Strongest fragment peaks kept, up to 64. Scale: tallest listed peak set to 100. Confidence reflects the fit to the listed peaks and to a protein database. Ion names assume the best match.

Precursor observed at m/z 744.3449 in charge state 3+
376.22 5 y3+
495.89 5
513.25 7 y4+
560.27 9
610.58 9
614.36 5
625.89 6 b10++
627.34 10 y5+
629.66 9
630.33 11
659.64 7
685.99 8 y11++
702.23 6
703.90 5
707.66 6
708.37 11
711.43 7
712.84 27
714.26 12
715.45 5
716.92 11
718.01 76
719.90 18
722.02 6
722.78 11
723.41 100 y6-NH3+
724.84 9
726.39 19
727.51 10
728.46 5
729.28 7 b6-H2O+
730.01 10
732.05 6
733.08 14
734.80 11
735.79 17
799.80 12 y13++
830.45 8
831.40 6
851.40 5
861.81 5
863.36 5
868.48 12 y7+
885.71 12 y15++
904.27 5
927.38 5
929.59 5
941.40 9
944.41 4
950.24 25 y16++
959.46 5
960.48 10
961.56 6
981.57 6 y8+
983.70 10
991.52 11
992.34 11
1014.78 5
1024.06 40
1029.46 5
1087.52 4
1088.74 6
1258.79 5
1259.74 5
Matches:
1. K[+57.0215]M[+15.9949]EGDLNEMEIQLNHSNR (45%)
2. [+57.0215]-KM[+15.9949]EGDLNEMEIQLNHSNR (35%)
3. KM[+15.9949]E[+57.0215]GDLNEMEIQLNHSNR (5%)
4. anything else (15%)
The doubt is over which residue is modified.

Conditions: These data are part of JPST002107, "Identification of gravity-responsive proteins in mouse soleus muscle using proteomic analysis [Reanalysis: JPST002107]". The sample was obtained from Mus musculus. The sample: strain: C57BL/6J; material: soleus muscle; treatment: hindlimb unloading. Protease for the digest: trypsin. The instrument used was LTQ Orbitrap Elite. Fragment m/z values are accurate only to about 0.5.